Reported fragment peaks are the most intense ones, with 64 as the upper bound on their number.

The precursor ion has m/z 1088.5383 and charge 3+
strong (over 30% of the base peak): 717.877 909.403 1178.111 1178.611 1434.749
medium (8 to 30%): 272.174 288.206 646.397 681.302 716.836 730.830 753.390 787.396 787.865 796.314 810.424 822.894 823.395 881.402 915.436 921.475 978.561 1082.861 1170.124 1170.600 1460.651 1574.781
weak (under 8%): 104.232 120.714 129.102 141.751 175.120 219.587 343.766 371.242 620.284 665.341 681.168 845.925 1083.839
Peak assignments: y1 175.120 | y2 272.174 | y3 371.242 | y5 646.397 | y8 978.561 | y12 1434.749 | y12++ 717.877 | y13++ 753.390 | y14++ 810.424 | y15++ 845.925 | y21++ 1178.111 | b7 796.314 | b8 909.403 | b12++ 681.302 | b13 1460.651 | b13++ 730.830 | b15++ 822.894 | b17++ 915.436 | a8 881.402 | parent-NH3+++ 1082.861 | b15++ iso1 823.395 | y21++ iso1 1178.611
Peptide candidates:
1) EDEVGEHLPPEEVLANAPETEGQFFKVPR, probability 0.90
Modifications: none
Formula: C145H219N37O49
Calculated mass: 3262.5782 Da
Error: +4.5 ppm
Matched intensity: 78%
Backbone bonds with an ion: 13 of 28
Protein: Aspartyl/glutamyl-tRNA(Asn/Gln) amidotransferase subunit C (gatC, A0A1M6IU07)
Residues: 63-91
Residues whose order the peaks leave open: E1-H7, P9-E12, P18-E21, G22-F24, F25-K26

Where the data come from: Sample from Desulfofundulus sp. TPOSR. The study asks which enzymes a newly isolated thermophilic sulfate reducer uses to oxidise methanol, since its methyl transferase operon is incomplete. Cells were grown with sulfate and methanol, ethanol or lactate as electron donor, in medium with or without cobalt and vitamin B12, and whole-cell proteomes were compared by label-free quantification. enzyme=trypsin. MS/MS on Orbitrap Exploris 480, fragmentation by HCD.